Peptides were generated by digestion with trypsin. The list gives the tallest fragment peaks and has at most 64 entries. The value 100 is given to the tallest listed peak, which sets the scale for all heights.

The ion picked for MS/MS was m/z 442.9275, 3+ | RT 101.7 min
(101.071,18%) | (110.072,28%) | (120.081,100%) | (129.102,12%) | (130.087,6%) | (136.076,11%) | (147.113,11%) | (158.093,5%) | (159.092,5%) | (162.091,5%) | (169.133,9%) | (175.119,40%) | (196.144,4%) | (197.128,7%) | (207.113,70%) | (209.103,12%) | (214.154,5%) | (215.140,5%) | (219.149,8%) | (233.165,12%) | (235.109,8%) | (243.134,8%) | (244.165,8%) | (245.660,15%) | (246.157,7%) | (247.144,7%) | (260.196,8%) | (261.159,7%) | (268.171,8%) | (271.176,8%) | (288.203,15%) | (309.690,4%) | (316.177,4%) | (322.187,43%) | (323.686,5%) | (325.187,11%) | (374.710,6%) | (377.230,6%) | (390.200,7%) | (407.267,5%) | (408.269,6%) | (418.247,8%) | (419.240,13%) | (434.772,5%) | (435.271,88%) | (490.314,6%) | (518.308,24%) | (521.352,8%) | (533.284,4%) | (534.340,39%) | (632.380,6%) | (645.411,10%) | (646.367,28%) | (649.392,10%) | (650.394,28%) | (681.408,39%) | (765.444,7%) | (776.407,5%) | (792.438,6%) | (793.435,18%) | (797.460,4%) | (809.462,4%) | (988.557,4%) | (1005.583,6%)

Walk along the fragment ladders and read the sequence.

Neutral mass 1325.761 Da (precursor m/z 442.9275, 3+).

Start at 19.018 (water plus a proton) and follow the y series from the C-terminus:
y1 175.119: +156.101 = R
y2 288.203: +113.084 = L/I
y3 435.271: +147.068 = F
y4 534.340: +99.069 = V
y5 681.408: +147.068 = F
y6 809.462: +128.054 = Q
y8 1005.583: +196.121 = a gap that may be P + V (this step gives no order)
Step from the final y ion to the whole peptide (MH+): 321.18 = a gap (residues unknown)

b ions, from the N-terminus, starting at a proton (1.007):
b(n) 322.187: +321.180 = a gap (residues unknown)
b(n) 419.240: +97.053 = P
b(n) 518.308: +99.068 = V
b(n) 646.367: +128.059 = Q
b(n) 793.435: +147.068 = F

The steps fix <321.180>PVQFVFLR, where a mass stands for residues that they leave open. L stands for leucine or isoleucine, which have the same mass.

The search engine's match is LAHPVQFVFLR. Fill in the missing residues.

Gap 321.180 -> LAH (321.180)
Its calculated mass is 1325.761 Da, and the precursor gives 1325.761.

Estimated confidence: 0.99
Assignments:
101.07 → imm. Q
110.07 → imm. H
120.08 → imm. F
158.09 → y1-NH3
169.13 → internal PV-CO
175.12 → y1
197.13 → internal PV
209.10 → internal AH
219.15 → internal FV-CO
233.17 → internal FL-CO
247.14 → internal FV
261.16 → internal FL
271.18 → y2-NH3
288.20 → y2
322.19 → b3
323.69 → b6(2+)
325.19 → internal PVQ
418.25 → y3-NH3
419.24 → b4
435.27 → y3
490.31 → a5
518.31 → b5
534.34 → y4
646.37 → b6
681.41 → y5
765.44 → a7
776.41 → b7-NH3
792.44 → y6-NH3
793.44 → b7
809.46 → y6
988.56 → y8-NH3
1005.58 → y8